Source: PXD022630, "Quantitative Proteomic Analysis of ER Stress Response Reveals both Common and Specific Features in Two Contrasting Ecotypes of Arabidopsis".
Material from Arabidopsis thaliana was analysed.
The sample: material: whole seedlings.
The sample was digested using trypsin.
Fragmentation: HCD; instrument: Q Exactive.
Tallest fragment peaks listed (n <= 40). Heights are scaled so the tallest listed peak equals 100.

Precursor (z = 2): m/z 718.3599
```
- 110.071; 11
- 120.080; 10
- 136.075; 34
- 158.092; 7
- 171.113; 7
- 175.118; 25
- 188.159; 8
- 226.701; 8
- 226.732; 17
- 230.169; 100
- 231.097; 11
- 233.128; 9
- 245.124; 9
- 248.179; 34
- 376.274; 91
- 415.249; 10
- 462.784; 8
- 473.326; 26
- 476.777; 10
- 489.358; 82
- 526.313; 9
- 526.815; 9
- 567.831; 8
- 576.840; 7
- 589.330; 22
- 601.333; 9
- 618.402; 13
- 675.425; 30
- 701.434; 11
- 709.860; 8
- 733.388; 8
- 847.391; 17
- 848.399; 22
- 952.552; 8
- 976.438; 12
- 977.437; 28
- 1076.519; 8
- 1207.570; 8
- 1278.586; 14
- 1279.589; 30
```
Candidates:
#1 [TMT6plex]-GGAWMDEVVSR	probable
Mods: a TMT 6/10/11-plex tag on the N-terminus
Elemental formula: C59[13C]4H99N16[15N]O19S
Theoretical neutral mass: 1434.7128 Da
Error: -5.3 ppm
Backbone bonds with an ion: 5 of 10
Precursor neutral mass: 1434.705 Da
Peak identities: 158.09 y1-NH3; 175.12 y1; 230.17 whole tag; 245.12 y2-NH3; 415.25 b3; 589.33 y5; 601.33 b4; 709.86 precursor-NH3 2+; 847.39 b6; 976.44 b7